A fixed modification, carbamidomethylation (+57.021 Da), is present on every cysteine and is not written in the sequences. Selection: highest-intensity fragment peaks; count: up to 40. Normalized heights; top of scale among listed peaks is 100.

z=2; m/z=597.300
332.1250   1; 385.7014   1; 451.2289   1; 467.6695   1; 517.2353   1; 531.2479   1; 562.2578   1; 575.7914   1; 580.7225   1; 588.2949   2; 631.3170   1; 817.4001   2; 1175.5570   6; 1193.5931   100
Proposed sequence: KRGENTMTEK [60%]
Observed mass: 1192.585 Da
Fragment matches:
- b7, 817.4001
- parent-H2O²⁺, 588.2949
- parent, 1193.5931

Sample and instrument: Taxon: Caulobacter vibrioides NA1000. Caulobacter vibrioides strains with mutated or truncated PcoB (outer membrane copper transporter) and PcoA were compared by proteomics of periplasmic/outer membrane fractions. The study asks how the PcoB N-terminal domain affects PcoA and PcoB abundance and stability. Sample conditions: strain: NA1000; medium: PYE. The protein sample was treated with trypsin for digestion. Spectra were acquired on timsTOF Pro.